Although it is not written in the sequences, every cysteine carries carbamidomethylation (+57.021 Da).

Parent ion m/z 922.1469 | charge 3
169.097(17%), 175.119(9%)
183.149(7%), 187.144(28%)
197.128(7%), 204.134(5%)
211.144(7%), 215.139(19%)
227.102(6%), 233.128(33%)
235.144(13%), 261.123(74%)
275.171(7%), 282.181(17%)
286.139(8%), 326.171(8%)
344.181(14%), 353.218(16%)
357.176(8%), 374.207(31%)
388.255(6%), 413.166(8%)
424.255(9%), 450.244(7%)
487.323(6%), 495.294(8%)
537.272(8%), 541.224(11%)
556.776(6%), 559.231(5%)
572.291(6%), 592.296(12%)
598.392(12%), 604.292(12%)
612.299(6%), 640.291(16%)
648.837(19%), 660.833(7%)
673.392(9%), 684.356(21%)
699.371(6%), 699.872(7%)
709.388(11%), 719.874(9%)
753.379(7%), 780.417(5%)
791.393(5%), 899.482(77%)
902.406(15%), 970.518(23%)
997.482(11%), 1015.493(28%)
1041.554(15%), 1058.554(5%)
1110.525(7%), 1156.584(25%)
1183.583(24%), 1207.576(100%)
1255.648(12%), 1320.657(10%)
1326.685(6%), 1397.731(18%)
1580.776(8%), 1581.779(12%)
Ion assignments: 187.144 a2; 197.128 b2-H2O; 215.139 b2; 282.181 int. IPA; 286.139 int. AVD; 326.171 b3-H2O; 344.181 b3; 353.218 int. PALA; 357.176 int. QDI; 413.166 int. PEGE; 424.255 int. PALAA; 450.244 y8++; 487.323 y4; 495.294 int. PALAAA; 541.224 int. PEGEQ; 572.291 b5; 640.291 int. PEGEQV; 673.392 y6; 699.371 y14++; 699.872 y14++ isotope; 899.482 y8; 902.406 b8; 970.518 y9; 997.482 b9-H2O; 1015.493 b9; 1041.554 y10; 1156.584 y11; 1183.583 b11; 1255.648 y12; 1326.685 y13; 1397.731 y14
Suggested sequence: LTELDSQDIPALAAAVDAAPEGEQVIK
P(correct): 99%
Modifications: none; Calculated mass: 2763.4178 Da; Error: +0.4 ppm; Matched intensity: 49%; From protein: Tellurite resistance protein (SPO2986, Q5LP64); Residues: 188-214; Organism: Ruegeria pomeroyi; Neutral mass: 2763.419 Da; Residues whose order the peaks leave open: L1-T2, L4-D5, S6-D8, P10-A11, L12-A13, P20-E21, G22-E23, Q24-K27
Looks chimeric with: TIETPLEEMEAPILAGK/2 at m/z 921.48, with 204.134 y2; 275.171 y3; 388.255 y4; 598.392 y6; 1058.554 y10

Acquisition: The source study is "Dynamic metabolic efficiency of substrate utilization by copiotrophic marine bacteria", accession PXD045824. The study's record names Alteromonas macleodii and Ruegeria pomeroyi DSS-3. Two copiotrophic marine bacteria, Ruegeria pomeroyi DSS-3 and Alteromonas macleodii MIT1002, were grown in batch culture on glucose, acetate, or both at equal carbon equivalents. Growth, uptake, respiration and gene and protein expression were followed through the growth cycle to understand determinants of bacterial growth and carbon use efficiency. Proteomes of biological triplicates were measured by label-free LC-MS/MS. Proteins were cut into peptides with trypsin. The mass spectrometer was Orbitrap Fusion.